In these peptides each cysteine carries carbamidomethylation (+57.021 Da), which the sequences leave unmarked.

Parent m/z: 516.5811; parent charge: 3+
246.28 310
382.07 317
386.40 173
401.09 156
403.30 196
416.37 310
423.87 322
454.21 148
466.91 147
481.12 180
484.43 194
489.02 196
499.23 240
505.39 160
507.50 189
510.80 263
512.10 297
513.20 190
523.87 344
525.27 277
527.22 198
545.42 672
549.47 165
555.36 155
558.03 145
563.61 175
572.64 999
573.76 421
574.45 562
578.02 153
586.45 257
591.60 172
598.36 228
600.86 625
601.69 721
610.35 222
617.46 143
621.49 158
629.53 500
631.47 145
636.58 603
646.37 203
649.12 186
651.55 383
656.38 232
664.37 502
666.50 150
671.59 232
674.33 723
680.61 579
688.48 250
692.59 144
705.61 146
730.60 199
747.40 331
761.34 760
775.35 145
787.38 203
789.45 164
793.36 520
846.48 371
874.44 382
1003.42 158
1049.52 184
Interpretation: STGRDEDLEELQR [99%]
Modifications: none
Share of listed intensity explained: 28%
Bonds covered: 7 of 12
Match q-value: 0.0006
From protein: Actin-binding LIM protein 1 isoform X21 (ABLIM1, A0ABM5G1U4)
Precursor neutral mass: 1546.721 Da
Order not shown by the fragments: S1-T2, R4-E6, L11-R13
Fragment matches: {"b3": 246.28, "y3": 416.37, "y11(3+)": 454.21, "y8-H2O(2+)": 507.50, "parent-H2O(3+)": 510.80, "y4": 545.42, "b10-H2O(2+)": 558.03, "b6": 646.37, "y5-H2O": 656.38, "y5": 674.33, "y11(2+)": 680.61, "b7": 761.34, "y6": 787.38, "b8": 874.44, "b9": 1003.42}

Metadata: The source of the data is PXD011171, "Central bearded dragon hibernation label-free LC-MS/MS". The material is from Pogona vitticeps. Cleaved with trypsin. MS instrument: Orbitrap Fusion Lumos. Fragments were measured at unit resolution, so match them within 0.5 m/z.